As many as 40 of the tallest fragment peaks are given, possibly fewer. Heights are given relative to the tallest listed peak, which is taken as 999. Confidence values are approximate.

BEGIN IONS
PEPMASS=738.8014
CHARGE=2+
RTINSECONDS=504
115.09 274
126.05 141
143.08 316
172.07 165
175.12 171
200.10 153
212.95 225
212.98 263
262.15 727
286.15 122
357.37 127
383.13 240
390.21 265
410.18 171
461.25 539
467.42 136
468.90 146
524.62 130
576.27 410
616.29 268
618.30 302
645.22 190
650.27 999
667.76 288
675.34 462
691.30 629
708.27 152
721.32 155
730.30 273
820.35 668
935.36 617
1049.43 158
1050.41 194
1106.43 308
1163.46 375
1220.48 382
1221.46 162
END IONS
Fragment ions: 175.12: y1, 262.15: y2, 390.21: y3, 461.25: y4, 576.27: y5, 691.30: y6, 820.35: y7, 935.36: y8, 1106.43: y10, 1163.46: y11, 1220.48: y12, 667.76: y14^2, 143.08: b2, 200.10: b3, 410.18: b7-18, 115.09: a2, 172.07: int. GN
Best hit: AAGGGGGNDEDDAQSR
Confidence in the match: 99%
Modifications: none | Elemental formula: C54H85N21O28 | Calculated mass: 1475.5873 Da | Precursor error: +0.6 ppm | Matched intensity: 57% | Cleavages seen: 13 of 15 | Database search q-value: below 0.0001 | From protein: Golgi phosphoprotein 3 (GOLPH3, Q1RMW9) | Taxon: Bos taurus | Precursor neutral mass: 1475.588 Da | Residues whose order the peaks leave open: G7-N8

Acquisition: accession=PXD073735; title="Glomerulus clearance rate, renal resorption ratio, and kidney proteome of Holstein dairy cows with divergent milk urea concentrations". Organism: Bos taurus. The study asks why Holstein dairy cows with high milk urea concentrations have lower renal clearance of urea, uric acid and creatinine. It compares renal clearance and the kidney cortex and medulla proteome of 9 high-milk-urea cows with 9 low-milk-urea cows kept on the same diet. Sample details: strain: German Holstein; material: kidney cortex and medulla; medium: total mixed ration, 15% crude protein. The proteins were cleaved with trypsin. Instrument used: Q Exactive HF.